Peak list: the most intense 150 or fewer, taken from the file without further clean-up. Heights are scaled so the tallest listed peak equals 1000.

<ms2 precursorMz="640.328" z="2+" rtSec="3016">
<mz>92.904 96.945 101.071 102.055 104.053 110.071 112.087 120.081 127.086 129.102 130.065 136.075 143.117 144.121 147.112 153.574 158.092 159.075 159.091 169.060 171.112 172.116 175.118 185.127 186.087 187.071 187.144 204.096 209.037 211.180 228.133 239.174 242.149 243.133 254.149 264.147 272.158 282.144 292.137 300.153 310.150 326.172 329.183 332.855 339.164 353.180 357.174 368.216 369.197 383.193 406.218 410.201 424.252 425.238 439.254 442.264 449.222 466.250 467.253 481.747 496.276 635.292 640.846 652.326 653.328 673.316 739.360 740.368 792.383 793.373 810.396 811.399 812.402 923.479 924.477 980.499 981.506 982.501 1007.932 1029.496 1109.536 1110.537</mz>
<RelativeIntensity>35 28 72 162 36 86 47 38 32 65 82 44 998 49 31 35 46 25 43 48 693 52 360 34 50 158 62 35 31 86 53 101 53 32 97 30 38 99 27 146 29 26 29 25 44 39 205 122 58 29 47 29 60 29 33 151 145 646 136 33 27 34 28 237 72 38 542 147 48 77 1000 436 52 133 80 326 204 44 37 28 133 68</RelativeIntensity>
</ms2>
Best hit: GLEGIASWPGHR
Estimated confidence: very strong
Modifications: none; Elemental formula: C57H86N18O16; Explained intensity: 81%; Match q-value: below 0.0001; Protein: Pyruvate:ferredoxin oxidoreductase alpha subunit (forA, A0A0K2G835); Neutral mass: 1278.641 Da
Annotated peaks:
102.055: Imm-E
110.071: Imm-H
112.087: Imm-R-NH3
143.117: a2
144.121: a2 M+1
158.092: y1-NH3
159.075: int. AS
159.091: Imm-W
169.060: int. EG-H2O
171.112: b2
172.116: b2 M+1
175.118: y1
185.127: int. IA
187.071: int. EG
242.149: int. GIA
243.133: int. LE
272.158: a3
282.144: b3-H2O
292.137: int. PGH
300.153: b3
339.164: b4-H2O
357.174: b4
369.197: y3
449.222: y4-NH3
466.250: y4
467.253: y4 M+1
481.747: y9-H2O^2
652.326: y5
653.328: y5 M+1
739.360: y6
740.368: y6 M+1
792.383: y7-H2O
793.373: y7-NH3
810.396: y7
811.399: y7 M+1
812.402: y7 M+2
923.479: y8
924.477: y8 M+1
980.499: y9
981.506: y9 M+1
982.501: y9 M+2
1109.536: y10
1110.537: y10 M+1

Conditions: This sample is of Nitrospira moscoviensis origin. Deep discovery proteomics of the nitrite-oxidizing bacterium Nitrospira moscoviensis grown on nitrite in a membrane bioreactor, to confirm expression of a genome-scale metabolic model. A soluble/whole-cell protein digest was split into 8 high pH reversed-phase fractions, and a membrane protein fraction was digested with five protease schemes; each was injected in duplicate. Enzymatic digestion was performed using trypsin. These spectra were measured on Q Exactive.